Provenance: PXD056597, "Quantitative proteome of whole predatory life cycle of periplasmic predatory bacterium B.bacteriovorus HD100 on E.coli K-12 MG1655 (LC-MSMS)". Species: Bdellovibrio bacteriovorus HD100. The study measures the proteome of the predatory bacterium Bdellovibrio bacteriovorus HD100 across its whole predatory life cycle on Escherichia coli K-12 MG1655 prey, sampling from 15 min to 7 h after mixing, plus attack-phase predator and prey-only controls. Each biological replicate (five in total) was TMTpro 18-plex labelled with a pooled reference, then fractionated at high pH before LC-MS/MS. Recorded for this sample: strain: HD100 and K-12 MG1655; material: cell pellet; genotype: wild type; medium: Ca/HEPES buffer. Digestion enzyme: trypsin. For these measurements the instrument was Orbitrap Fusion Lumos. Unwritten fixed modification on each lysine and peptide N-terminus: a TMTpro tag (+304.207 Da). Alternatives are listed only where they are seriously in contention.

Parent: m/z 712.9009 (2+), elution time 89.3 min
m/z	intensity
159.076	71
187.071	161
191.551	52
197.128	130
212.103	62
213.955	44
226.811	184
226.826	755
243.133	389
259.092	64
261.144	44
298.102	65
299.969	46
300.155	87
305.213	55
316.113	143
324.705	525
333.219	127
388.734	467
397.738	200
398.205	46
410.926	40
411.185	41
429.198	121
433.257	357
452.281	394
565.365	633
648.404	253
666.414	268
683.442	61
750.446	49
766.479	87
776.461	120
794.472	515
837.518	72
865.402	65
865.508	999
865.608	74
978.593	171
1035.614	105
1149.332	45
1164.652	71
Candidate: FLTQALGEEI [99%]
Elemental formula: C59[13C]7H106N12[15N]2O20 | Intensity explained: 59% | Bonds covered: 8 of 9 | Taxon: Bdellovibrio bacteriovorus | Neutral mass: 1423.787 Da | Order taken from the database: E9-I10
Fragment ions:
159.076	71	internal GE-CO
187.071	161	internal GE
191.551	52	?
197.128	130	?
212.103	62	?
213.955	44	?
226.811	184	?
226.826	755	?
243.133	389	y2-H2O
259.092	64	internal EE
261.144	44	y2
298.102	65	internal GEE-H2O
299.969	46	?
300.155	87	internal LGE
305.213	55	cleaved tag
316.113	143	internal GEE
324.705	525	?
333.219	127	?
388.734	467	?
397.738	200	?
398.205	46	?
410.926	40	?
411.185	41	?
429.198	121	y4-H2O
433.257	357	?
452.281	394	b1
565.365	633	b2
648.404	253	b3-H2O
666.414	268	b3
683.442	61	?
750.446	49	?
766.479	87	a4
776.461	120	b4-H2O
794.472	515	b4
837.518	72	a5
865.402	65	?
865.508	999	b5
865.608	74	?
978.593	171	b6
1035.614	105	b7
1149.332	45	?
1164.652	71	b8